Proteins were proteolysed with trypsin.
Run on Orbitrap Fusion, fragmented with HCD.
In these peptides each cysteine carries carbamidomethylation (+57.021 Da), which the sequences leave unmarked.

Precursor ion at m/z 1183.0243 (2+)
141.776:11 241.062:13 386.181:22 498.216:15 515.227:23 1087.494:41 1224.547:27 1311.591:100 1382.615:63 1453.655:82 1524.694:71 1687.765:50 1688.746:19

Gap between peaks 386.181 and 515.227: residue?
A gap of 129.046 fits glutamate (E), residue mass 129.043.

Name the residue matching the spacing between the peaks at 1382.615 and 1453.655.
Taking the difference yields 71.040, in agreement with alanine (A), residue mass 71.037.

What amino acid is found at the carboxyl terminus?
Arginine (R).

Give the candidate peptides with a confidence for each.
AWQEYYAAASHSYYWNAQR (very strong)

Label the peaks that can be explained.
- 386.181: b3
- 515.227: b4
- 1087.494: y8
- 1224.547: y9
- 1311.591: y10
- 1382.615: y11
- 1453.655: y12
- 1524.694: y13
- 1687.765: y14